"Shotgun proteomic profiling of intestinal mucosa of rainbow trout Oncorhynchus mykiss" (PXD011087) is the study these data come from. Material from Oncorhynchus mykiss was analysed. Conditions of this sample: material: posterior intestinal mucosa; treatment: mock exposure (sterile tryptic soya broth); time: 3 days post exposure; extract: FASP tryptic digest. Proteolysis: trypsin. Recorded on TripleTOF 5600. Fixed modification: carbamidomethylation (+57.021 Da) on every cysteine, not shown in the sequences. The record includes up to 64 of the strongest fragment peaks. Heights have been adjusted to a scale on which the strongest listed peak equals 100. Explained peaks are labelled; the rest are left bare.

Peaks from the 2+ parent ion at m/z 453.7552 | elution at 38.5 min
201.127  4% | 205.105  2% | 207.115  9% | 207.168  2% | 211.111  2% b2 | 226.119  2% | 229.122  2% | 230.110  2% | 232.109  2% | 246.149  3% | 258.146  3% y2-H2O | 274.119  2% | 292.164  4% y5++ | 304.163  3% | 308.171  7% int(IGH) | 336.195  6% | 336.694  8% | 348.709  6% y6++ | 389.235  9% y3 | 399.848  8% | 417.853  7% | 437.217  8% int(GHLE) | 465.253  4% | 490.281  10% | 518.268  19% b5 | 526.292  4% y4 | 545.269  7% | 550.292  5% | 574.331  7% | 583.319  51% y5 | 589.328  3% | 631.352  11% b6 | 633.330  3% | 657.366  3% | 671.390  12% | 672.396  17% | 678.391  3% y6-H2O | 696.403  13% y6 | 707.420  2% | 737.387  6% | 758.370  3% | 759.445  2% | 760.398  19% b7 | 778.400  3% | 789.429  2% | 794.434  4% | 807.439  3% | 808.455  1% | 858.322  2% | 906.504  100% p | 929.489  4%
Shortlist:
  [-17.0265]-QVIGHLEK - almost certain
Formula: C41H67N11O12 | Calculated monoisotopic mass: 905.4971 Da | Intensity explained: 61% | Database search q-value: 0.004 | Source protein: Cytosolic non-specific dipeptidase (LOC110496332, A0A8C7VUS7) | Species: Oncorhynchus mykiss | Neutral mass: 905.496 Da